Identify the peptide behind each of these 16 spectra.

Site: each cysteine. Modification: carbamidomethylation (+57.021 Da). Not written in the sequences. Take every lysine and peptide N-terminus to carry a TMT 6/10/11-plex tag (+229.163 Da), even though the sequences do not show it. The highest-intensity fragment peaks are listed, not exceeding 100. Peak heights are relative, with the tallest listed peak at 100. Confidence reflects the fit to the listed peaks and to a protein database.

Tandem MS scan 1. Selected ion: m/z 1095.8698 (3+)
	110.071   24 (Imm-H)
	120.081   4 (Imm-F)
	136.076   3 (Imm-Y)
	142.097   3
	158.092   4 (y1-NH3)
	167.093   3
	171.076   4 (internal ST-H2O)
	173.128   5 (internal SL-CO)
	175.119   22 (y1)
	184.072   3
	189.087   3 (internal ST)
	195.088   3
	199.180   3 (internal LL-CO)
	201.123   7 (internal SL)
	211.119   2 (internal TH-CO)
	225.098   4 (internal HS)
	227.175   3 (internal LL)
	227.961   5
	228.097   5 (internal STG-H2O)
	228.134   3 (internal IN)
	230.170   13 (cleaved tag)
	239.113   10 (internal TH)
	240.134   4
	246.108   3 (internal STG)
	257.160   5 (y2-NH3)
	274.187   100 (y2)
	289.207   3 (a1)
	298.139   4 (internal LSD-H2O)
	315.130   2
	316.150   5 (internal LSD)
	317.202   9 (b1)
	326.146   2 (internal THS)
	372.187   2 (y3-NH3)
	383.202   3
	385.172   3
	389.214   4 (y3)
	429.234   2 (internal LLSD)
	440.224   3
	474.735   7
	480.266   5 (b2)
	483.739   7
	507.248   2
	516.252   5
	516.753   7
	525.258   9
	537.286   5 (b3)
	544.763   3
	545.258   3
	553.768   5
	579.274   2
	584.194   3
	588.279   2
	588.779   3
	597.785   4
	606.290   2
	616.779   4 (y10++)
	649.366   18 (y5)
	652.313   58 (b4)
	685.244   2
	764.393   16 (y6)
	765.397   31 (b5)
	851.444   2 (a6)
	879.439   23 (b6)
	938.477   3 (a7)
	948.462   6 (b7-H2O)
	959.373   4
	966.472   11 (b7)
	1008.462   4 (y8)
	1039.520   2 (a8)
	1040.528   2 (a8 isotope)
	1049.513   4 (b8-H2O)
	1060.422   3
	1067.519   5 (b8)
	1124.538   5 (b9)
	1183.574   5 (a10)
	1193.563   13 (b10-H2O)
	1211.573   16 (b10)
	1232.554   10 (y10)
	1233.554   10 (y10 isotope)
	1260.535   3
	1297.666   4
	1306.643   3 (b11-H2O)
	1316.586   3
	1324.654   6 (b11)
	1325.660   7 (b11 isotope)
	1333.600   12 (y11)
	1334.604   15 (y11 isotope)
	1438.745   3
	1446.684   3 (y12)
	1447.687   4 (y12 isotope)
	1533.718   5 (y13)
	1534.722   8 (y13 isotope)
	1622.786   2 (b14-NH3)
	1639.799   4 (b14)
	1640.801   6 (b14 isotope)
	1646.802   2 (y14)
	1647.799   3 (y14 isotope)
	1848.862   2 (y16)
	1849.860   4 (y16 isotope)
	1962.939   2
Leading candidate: SYGDINSTGSLLSDLSITHSEDDFLDVR
Confidence: secure
Elemental formula: C138[13C]4H222N35[15N]O53 | Precursor mass error: -0.4 ppm | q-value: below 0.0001 | Observed mass: 3284.588 Da

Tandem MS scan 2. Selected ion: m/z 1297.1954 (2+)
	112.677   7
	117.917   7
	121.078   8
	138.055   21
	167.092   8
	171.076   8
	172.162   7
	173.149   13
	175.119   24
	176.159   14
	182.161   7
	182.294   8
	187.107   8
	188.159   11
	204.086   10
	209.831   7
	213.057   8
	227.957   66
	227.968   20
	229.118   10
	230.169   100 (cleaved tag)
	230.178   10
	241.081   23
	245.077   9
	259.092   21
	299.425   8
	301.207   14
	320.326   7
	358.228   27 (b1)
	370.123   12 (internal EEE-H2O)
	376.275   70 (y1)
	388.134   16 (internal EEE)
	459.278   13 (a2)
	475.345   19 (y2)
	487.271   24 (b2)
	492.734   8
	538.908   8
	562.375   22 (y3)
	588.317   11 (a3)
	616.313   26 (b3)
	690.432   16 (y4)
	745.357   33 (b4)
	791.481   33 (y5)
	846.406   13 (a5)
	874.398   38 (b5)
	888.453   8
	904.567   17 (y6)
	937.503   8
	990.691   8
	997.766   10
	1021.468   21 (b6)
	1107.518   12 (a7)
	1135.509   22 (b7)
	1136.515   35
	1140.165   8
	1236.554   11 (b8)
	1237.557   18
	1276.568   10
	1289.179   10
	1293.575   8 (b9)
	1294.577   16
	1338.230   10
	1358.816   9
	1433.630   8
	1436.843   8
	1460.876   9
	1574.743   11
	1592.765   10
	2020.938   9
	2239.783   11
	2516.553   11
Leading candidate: QEEEEFNTGPLSVLTQSVK
Confidence: secure
Elemental formula: C108[13C]8H187N25[15N]2O39 | Precursor mass error: +2.8 ppm | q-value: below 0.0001 | Observed mass: 2592.376 Da

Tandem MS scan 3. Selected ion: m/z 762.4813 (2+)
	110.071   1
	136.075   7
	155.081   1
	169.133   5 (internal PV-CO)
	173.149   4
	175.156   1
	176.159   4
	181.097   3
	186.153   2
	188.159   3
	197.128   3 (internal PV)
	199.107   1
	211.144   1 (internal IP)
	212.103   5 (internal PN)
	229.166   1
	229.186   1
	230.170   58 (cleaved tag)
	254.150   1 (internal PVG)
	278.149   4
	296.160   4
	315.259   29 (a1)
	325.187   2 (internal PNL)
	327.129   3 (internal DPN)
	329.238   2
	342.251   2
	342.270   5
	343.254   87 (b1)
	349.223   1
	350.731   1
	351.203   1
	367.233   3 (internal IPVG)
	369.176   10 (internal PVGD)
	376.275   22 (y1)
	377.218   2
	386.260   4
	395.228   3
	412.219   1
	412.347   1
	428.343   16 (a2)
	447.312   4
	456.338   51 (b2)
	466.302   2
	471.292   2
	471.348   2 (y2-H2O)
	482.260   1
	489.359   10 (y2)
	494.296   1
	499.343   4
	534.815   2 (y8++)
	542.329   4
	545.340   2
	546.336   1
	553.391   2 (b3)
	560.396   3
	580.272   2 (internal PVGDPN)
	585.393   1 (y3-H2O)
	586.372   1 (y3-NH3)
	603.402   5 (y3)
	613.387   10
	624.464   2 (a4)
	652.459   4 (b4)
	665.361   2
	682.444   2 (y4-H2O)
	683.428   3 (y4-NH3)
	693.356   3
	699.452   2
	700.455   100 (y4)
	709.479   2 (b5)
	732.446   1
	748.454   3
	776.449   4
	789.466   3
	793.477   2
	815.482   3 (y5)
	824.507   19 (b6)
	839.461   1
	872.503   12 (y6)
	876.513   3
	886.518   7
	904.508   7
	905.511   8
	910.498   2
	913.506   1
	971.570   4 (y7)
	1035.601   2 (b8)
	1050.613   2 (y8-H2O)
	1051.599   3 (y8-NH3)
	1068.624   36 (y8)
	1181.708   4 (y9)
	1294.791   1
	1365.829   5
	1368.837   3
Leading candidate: LIPVGDPNLK
Confidence: secure
Elemental formula: C65[13C]8H124N14[15N]2O18 | Precursor mass error: -0.5 ppm | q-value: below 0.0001 | Observed mass: 1522.948 Da

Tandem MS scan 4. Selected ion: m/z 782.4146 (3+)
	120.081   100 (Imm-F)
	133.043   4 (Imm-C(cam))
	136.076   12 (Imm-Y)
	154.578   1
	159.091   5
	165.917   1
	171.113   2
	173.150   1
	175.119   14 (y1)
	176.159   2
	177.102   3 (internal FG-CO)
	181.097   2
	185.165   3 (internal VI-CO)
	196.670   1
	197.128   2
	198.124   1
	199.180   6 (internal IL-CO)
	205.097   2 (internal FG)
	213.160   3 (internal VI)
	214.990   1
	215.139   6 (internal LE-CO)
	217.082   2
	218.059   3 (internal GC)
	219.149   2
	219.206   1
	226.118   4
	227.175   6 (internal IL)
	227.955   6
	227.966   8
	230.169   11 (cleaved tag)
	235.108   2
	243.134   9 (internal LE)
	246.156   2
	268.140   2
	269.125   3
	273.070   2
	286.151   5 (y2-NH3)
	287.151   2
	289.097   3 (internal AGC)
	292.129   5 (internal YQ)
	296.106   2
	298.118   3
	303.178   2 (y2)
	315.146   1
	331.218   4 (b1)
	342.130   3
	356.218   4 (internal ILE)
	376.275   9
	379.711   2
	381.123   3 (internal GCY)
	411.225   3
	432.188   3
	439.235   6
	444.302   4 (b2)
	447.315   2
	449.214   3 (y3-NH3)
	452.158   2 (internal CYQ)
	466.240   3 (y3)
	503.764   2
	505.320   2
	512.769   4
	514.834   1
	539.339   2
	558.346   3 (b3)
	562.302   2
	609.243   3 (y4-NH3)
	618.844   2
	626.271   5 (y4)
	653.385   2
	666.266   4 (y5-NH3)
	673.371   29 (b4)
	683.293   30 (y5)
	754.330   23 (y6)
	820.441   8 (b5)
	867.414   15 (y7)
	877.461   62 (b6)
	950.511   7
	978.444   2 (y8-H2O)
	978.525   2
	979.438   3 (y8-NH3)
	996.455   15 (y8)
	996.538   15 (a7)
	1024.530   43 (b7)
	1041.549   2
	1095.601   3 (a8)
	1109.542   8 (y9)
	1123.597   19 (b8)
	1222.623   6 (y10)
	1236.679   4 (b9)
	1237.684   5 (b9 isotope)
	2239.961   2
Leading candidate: TINDFGFVILEIAGCYQR
Confidence: probable
Elemental formula: C104[13C]4H166N25[15N]O30S | Precursor mass error: +5.6 ppm | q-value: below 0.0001 | Observed mass: 2344.222 Da

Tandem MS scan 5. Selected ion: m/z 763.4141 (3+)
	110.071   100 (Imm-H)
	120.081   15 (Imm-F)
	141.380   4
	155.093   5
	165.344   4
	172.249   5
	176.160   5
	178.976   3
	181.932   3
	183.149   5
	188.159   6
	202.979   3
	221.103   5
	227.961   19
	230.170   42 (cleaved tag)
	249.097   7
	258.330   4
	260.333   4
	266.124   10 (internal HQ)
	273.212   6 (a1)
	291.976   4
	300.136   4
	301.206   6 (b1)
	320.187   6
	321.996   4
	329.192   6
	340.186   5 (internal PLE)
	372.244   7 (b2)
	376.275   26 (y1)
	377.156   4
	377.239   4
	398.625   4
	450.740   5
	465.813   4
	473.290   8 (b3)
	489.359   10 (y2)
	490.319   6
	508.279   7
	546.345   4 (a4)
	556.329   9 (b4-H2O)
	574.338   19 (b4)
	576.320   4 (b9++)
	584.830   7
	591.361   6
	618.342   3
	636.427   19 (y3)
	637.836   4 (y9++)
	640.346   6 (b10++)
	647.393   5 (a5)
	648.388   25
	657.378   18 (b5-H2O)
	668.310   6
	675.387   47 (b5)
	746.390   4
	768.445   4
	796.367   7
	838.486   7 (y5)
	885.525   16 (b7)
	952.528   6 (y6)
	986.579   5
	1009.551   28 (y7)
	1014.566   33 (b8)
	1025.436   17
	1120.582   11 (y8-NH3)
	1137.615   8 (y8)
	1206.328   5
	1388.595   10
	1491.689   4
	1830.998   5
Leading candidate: AATTTPLEHQGNSDFLK
Confidence: secure
Elemental formula: C95[13C]8H164N24[15N]2O32 | Precursor mass error: -0.4 ppm | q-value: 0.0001 | Observed mass: 2287.220 Da

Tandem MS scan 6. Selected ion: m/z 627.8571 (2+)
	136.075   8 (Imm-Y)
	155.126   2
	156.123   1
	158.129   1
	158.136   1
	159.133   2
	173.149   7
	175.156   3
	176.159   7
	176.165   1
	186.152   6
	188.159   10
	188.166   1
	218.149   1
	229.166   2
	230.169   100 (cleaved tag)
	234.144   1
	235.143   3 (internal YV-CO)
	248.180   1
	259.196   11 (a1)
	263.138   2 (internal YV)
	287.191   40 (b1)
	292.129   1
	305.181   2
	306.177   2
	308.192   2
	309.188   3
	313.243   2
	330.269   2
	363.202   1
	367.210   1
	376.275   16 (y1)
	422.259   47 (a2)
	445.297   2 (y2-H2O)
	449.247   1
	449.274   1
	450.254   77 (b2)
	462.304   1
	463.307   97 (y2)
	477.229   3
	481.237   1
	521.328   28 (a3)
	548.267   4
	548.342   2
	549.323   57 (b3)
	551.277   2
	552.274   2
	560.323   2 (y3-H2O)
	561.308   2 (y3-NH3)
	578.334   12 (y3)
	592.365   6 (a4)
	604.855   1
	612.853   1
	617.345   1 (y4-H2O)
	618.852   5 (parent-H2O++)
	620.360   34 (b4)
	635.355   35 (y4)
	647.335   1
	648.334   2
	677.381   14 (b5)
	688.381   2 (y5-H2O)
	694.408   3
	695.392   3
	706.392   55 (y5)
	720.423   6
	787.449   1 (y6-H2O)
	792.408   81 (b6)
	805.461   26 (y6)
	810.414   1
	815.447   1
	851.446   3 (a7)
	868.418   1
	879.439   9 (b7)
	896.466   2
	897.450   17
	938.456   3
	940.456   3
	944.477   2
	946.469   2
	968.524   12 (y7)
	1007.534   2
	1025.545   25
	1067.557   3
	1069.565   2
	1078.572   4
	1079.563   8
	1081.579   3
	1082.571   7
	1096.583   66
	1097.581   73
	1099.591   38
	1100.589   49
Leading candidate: GYVAGDSK
Confidence: secure
Elemental formula: C50[13C]8H93N11[15N]2O17 | Precursor mass error: -2.0 ppm | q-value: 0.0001 | Observed mass: 1253.700 Da

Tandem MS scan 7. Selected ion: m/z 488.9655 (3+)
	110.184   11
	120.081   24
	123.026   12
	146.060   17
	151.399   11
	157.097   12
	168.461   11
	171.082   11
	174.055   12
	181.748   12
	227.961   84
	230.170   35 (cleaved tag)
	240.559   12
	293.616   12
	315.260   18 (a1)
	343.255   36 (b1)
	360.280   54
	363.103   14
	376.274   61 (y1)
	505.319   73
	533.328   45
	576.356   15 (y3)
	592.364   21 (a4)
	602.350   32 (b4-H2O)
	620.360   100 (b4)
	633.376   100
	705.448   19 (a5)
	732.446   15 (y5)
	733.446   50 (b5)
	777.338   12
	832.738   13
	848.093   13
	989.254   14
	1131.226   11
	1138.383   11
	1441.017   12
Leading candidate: LGYGLGVEAK
Confidence: probable
Elemental formula: C62[13C]8H115N13[15N]2O18 | Precursor mass error: -0.5 ppm | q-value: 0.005 | Observed mass: 1463.875 Da

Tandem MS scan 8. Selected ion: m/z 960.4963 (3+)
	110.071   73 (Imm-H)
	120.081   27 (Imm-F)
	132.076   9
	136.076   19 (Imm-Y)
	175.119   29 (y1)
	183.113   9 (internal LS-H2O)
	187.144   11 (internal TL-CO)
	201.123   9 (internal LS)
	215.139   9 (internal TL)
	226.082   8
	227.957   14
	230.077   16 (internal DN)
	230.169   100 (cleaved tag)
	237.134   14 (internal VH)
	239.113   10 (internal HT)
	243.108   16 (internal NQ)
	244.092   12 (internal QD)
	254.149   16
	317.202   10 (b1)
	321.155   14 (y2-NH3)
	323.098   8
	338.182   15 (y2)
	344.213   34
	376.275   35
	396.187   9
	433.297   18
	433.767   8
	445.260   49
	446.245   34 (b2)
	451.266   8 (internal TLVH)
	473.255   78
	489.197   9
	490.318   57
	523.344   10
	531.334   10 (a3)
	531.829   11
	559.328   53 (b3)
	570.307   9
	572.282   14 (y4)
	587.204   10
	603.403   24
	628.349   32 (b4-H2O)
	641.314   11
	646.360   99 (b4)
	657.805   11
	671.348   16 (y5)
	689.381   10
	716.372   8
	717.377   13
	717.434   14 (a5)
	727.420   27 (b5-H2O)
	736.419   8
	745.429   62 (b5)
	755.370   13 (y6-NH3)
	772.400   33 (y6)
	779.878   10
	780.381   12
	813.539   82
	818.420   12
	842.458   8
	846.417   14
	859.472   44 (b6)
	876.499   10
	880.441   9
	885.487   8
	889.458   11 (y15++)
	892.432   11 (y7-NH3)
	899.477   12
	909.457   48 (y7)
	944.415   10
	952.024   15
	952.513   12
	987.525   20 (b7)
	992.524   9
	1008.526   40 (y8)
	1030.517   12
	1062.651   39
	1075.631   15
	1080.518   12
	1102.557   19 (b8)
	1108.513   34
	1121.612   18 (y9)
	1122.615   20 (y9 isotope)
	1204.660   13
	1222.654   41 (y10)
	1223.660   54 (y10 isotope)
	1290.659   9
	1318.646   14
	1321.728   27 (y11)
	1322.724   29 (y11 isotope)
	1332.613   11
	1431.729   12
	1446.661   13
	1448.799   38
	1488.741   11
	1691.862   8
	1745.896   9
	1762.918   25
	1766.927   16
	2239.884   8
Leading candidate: SELSVNQDNDNLVTLVHTVSFYR
Confidence: secure
Elemental formula: C123[13C]4H200N33[15N]O42 | Precursor mass error: +0.2 ppm | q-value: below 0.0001 | Observed mass: 2878.467 Da

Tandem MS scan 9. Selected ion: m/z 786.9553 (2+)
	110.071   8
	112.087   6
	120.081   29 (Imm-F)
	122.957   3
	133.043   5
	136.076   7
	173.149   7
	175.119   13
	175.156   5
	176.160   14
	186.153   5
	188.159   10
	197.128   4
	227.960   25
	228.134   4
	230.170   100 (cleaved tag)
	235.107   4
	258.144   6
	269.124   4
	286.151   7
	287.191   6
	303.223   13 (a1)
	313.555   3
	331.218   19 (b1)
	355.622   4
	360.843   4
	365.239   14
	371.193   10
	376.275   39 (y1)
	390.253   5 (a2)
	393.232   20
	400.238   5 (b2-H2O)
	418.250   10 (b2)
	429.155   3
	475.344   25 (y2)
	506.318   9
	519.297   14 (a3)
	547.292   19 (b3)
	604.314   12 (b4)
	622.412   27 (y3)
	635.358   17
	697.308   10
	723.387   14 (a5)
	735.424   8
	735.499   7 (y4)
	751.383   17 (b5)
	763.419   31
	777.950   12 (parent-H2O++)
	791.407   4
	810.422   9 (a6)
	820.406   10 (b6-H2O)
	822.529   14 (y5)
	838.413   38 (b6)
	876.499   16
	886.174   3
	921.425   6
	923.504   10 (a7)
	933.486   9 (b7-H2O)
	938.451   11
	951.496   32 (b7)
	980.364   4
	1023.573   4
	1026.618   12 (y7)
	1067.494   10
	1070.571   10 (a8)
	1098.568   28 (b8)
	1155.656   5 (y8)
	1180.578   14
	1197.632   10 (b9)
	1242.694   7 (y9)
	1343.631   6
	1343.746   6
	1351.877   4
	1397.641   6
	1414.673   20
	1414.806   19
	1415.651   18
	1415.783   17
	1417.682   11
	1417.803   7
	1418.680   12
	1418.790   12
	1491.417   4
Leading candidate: TSEGFSLFVK
Confidence: secure
Elemental formula: C68[13C]8H119N13[15N]2O20 | Precursor mass error: -0.3 ppm | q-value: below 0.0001 | Observed mass: 1571.896 Da

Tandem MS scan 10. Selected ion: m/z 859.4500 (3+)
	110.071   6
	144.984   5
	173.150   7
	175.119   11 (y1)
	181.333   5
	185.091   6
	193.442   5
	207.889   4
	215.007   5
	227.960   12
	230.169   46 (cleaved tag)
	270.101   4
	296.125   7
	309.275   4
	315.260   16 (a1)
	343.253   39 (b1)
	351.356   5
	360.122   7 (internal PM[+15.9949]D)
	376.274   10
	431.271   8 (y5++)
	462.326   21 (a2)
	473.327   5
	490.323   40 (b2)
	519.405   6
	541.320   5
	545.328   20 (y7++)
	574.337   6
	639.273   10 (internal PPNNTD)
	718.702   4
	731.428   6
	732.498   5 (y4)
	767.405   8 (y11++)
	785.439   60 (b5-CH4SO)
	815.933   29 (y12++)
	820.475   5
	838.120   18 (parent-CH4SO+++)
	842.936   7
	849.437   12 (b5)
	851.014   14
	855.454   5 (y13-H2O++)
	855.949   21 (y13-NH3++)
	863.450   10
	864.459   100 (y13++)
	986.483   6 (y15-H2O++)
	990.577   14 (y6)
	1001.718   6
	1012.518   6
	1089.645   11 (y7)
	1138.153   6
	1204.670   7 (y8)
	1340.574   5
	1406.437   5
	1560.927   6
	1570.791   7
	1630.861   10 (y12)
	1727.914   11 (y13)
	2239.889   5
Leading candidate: LFPM[+15.9949]DPPNNTDVEESIKR
Confidence: secure
Elemental formula: C107[13C]8H184N26[15N]2O36S | Precursor mass error: -3.0 ppm | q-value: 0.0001 | Observed mass: 2575.328 Da

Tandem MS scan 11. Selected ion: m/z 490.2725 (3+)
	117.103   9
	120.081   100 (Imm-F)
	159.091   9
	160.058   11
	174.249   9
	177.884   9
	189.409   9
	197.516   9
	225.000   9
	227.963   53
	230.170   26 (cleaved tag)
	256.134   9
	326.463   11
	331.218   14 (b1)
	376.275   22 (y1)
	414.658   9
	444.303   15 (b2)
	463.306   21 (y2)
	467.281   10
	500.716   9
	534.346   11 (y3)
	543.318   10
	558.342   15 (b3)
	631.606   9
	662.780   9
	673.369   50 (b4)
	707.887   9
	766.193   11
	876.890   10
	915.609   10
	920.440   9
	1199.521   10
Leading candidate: TLNDFDASK
Confidence: secure
Elemental formula: C59[13C]8H107N13[15N]2O21 | Precursor mass error: -1.2 ppm | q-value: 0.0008 | Observed mass: 1467.796 Da

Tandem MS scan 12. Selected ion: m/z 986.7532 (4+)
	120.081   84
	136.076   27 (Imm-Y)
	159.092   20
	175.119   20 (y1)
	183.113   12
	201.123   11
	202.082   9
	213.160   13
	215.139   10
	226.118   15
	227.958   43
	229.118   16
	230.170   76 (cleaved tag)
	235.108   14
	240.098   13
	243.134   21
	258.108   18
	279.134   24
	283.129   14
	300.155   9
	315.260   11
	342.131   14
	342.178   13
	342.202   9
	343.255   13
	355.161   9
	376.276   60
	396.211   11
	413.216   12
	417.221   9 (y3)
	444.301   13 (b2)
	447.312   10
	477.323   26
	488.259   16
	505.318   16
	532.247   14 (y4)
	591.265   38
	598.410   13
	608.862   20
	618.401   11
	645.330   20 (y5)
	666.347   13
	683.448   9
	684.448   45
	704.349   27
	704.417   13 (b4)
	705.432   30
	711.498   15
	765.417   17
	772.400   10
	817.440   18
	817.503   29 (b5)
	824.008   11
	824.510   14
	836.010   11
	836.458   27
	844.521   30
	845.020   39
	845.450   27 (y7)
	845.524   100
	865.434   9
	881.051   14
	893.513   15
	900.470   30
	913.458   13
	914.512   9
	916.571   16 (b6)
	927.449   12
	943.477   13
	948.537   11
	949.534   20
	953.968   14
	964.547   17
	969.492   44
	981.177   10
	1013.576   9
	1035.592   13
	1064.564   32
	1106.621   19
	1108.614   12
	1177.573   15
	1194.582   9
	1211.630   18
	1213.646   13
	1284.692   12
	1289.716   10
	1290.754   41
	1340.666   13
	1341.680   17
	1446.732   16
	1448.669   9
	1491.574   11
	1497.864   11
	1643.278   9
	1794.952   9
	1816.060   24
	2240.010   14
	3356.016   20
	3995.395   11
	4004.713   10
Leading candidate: TLPYLVSNVIELLDVDPQEEEDDGSVTVLDNQR
Confidence: probable
Elemental formula: C168[13C]4H276N41[15N]O63 | Precursor mass error: +1.2 ppm | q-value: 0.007 | Observed mass: 3942.984 Da

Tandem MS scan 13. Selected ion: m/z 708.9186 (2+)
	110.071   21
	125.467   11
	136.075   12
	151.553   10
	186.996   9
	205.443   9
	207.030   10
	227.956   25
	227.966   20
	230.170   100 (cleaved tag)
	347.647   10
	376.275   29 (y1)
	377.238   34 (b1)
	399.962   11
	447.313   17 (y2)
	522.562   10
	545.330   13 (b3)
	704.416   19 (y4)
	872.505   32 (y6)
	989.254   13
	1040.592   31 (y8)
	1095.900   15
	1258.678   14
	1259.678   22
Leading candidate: FPAPAQEAK
Confidence: secure
Elemental formula: C60[13C]8H107N13[15N]2O17 | Precursor mass error: +3.4 ppm | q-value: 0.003 | Observed mass: 1415.823 Da

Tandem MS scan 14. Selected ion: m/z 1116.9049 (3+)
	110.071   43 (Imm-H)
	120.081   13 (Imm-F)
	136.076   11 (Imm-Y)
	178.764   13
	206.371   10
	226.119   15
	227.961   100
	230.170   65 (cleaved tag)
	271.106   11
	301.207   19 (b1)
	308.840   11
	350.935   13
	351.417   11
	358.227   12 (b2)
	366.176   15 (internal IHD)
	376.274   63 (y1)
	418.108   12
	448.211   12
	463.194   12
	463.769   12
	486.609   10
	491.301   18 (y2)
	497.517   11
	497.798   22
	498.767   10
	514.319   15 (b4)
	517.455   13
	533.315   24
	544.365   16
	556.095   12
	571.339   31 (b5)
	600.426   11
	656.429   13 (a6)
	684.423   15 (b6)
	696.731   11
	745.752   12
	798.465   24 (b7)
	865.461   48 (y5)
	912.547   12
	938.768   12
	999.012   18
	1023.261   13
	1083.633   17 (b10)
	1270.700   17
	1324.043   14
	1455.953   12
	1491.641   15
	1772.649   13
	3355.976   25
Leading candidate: AGGVGINLTAADTCVIHDIDFNPYNDK
Confidence: probable
Elemental formula: C141[13C]8H232N36[15N]2O47S | Precursor mass error: +2.0 ppm | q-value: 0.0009 | Observed mass: 3347.693 Da

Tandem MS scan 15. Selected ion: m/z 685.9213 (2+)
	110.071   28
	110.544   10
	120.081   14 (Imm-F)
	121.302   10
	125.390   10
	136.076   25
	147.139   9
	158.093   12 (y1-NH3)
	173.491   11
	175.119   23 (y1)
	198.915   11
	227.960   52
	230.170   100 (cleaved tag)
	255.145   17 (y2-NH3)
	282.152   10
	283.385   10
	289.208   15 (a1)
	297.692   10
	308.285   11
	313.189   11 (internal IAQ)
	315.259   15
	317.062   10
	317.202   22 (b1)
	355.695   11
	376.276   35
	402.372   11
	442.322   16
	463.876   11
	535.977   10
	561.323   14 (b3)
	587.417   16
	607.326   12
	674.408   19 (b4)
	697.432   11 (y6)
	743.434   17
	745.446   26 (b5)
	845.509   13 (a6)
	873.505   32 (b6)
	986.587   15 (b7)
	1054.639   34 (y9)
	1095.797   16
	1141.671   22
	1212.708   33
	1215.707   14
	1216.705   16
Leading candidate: SPFIAQILPR
Confidence: secure
Elemental formula: C62[13C]4H108N15[15N]O15 | Precursor mass error: -0.3 ppm | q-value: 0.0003 | Observed mass: 1369.828 Da

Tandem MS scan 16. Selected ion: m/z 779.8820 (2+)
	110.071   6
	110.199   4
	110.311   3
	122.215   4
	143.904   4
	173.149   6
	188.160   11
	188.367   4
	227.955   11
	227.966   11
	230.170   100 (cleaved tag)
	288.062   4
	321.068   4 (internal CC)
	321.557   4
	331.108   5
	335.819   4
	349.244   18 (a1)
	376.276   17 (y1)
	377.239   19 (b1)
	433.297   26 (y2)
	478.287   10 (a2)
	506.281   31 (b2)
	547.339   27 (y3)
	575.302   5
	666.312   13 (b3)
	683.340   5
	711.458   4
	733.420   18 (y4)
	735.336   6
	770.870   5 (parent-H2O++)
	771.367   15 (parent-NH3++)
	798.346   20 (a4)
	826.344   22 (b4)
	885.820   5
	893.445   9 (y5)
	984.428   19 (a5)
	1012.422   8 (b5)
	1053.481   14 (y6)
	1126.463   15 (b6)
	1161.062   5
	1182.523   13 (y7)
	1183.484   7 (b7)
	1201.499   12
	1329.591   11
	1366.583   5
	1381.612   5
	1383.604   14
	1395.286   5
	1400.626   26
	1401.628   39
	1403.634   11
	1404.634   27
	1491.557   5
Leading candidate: FECCWNGK
Confidence: secure
Elemental formula: C63[13C]8H105N15[15N]2O18S2 | Precursor mass error: +1.3 ppm | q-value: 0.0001 | Observed mass: 1557.749 Da

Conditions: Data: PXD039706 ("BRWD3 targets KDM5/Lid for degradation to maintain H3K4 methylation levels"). The biological material was derived from Drosophila melanogaster. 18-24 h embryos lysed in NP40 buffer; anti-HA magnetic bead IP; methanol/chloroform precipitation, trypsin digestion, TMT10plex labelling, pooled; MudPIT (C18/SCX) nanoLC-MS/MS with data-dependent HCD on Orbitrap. Sample conditions: material: embryos; time: 18-24 h after egg laying; extract: anti-HA immunoprecipitation; mixed conditions: BRWD3-HA IP and Oregon-R control IP, 3 replicates each. The digestion used trypsin. Note that the data were acquired on Orbitrap Fusion with HCD fragmentation.